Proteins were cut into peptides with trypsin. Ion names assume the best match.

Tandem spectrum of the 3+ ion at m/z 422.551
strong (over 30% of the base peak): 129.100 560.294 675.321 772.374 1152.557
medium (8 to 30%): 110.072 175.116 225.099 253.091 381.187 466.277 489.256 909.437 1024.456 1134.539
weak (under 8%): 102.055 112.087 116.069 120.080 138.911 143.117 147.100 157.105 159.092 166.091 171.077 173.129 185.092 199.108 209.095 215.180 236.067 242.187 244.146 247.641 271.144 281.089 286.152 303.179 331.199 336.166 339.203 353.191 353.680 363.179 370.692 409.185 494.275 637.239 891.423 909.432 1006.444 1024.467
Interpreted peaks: Imm-H (110.072) | Imm-R-NH3 (112.087) | Imm-W (159.092) | int. DH-CO (225.099) | b2 (242.187) | b4^2 (247.641) | int. DH (253.091) | y2-NH3 (286.152) | y2 (303.179) | b3-H2O (339.203) | b6^2 (353.680) | int. KDH (381.187) | a4 (466.277) | y3 (489.256) | b4 (494.275) | y4 (560.294) | y5 (675.321) | y6 (772.374) | y7-H2O (891.423) | y7 (909.432) | y8-H2O (1006.444) | y8 (1024.456) | y9-H2O (1134.539) | y9 (1152.557)
Top candidate: LKDHPDAWQR, probability 99%
Theoretical neutral mass: 1264.6313 Da
Matched intensity: 71%
Observed mass: 1264.631 Da